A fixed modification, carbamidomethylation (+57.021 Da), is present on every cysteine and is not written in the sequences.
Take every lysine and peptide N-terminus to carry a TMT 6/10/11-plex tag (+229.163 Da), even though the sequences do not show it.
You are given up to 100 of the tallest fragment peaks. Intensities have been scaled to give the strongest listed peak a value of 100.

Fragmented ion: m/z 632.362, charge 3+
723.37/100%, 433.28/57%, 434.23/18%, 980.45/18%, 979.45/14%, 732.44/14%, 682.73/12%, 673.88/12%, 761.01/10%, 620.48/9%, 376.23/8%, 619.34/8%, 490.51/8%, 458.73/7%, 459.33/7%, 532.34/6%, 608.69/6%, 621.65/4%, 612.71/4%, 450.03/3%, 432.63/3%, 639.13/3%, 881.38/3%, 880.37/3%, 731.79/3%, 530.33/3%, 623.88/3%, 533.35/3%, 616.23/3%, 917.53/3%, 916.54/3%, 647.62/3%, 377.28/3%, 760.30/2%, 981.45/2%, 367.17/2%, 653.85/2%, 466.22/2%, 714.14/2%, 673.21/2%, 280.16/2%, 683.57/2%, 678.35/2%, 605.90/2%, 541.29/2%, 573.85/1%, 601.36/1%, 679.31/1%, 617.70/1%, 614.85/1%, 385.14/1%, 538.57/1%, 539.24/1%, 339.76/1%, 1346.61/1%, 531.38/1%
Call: FMAVSDVPSLSVGK (secure, 99%)
PTMs: only the fixed ones
Calculated mass: 1894.0640 Da
Protein: Focadhesin (FOCAD, Q5VW36)
Location: 564-577
Precursor neutral mass: 1894.064 Da
Order not fixed by the main ion series: F1-V4, S5-D6, P8-S9
Explained peaks: {"723.37": "b12-H2O++", "433.28": "y2+", "434.23": "y2+ iso1", "979.45": "b7+", "732.44": "y5+", "682.73": "b11++", "376.23": "y1+", "619.34": "y4+", "458.73": "y7++", "532.34": "y3+", "880.37": "b6+", "731.79": "b12++", "533.35": "y3+ iso1", "916.54": "y7+", "678.35": "b4+"}

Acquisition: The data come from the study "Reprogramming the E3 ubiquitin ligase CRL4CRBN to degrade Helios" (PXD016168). Material from Homo sapiens was analysed. Conditions of this sample: run type: fraction series; strain: Jurkat; material: cells; health: T-cell acute lymphoblastic leukemia cell line; time: 4 hours; tmt channels: vehicle (DMSO) x3, ALV1 1 µM, ALV2 1 µM; fraction: 1. Enzyme used for proteolysis: trypsin. How were the spectra acquired? On Orbitrap Fusion Lumos, using CID. Fragment masses are of low resolution, good to about 0.5 m/z.